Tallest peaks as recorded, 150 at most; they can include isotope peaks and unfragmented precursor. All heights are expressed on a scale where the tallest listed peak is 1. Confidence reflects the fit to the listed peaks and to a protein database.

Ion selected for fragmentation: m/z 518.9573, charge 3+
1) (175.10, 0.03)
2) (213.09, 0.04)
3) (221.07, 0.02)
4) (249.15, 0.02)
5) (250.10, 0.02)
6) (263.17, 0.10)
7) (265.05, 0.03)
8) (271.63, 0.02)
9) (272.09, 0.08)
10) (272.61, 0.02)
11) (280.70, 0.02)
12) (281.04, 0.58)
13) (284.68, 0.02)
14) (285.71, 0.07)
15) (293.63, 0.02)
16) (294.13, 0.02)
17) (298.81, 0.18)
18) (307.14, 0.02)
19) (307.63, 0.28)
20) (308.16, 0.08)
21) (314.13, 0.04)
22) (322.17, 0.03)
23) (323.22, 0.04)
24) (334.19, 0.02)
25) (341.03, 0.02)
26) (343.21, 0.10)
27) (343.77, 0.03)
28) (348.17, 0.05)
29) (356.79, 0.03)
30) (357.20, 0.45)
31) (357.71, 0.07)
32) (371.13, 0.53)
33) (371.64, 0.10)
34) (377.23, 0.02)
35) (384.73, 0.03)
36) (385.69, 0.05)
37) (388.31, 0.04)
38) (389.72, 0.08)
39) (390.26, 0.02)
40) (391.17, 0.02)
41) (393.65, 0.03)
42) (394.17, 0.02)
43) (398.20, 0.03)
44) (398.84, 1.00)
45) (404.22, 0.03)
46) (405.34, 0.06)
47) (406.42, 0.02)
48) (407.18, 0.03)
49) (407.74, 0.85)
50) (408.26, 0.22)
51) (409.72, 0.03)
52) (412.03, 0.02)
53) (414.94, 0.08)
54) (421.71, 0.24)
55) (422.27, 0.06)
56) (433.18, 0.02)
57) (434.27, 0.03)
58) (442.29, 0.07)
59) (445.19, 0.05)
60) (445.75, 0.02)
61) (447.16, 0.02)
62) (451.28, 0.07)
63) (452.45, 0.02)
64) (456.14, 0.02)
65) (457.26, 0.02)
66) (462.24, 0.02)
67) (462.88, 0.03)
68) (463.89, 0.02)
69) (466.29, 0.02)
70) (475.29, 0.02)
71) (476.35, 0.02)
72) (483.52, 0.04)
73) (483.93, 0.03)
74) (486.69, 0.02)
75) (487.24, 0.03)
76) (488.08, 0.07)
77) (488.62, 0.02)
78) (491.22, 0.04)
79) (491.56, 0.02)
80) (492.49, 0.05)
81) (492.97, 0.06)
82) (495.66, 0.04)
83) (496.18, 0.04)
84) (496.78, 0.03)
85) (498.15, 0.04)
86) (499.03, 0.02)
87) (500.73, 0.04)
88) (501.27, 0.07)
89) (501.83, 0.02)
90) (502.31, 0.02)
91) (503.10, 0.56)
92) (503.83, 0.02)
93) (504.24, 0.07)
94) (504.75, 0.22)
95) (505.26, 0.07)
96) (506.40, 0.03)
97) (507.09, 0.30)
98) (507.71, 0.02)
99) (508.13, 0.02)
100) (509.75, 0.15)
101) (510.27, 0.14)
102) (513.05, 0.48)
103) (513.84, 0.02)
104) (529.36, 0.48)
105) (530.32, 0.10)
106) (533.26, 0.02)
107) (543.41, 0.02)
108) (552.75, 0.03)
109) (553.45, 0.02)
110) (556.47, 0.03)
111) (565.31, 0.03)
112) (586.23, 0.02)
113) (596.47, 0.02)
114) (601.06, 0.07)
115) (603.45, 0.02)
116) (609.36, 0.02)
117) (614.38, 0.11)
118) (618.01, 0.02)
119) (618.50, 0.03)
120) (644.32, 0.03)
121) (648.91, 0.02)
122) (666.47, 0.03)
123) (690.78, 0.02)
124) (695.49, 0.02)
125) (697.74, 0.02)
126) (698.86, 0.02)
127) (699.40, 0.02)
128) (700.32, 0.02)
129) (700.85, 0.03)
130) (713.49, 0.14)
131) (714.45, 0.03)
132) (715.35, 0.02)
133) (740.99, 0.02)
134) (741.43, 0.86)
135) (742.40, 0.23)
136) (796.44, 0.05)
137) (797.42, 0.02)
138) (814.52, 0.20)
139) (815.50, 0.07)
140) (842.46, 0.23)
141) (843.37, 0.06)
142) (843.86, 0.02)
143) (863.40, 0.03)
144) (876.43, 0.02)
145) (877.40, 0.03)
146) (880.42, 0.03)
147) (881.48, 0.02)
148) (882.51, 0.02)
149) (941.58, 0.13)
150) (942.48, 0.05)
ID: [TMTpro]-HTAVTPDPSAVR
Estimated confidence: 99%
PTMs: a TMTpro tag on the N-terminus | Molecular formula: C61[13C]7H112N18[15N]2O21 | Precursor error: +0.9 ppm | Backbone bonds with an ion: 8 of 11 | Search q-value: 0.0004 | Measured neutral mass: 1553.850 Da | Order not fixed by the main ion series: P8-V11
Fragment assignments:
* 175.10 = y1
* 272.09 = b2^2
* 307.63 = b3^2
* 357.20 = b4^2
* 371.13 = y7^2
* 407.74 = b5^2
* 421.71 = y8^2
* 442.29 = b1
* 504.75 = b7-H2O^2
* 507.09 = y10^2
* 513.05 = parent-H2O^3
* 529.36 = y5
* 530.32 = y5+i
* 543.41 = b2
* 614.38 = b3
* 644.32 = y6
* 713.49 = b4
* 714.45 = b4+i
* 741.43 = y7
* 742.40 = y7+i
* 814.52 = b5
* 815.50 = b5+i
* 842.46 = y8
* 843.37 = y8+i
* 941.58 = y9
* 942.48 = y9+i

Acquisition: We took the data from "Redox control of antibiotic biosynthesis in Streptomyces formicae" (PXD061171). The sample was taken from Streptomyces formicae. Recorded for this sample: material: whole-cell biomass; medium: SFM agar; time: 5 days growth. Protease: trypsin. The fragmentation method was CID, and the measurements were made on Orbitrap Eclipse. Fragment tolerance: 0.5 m/z.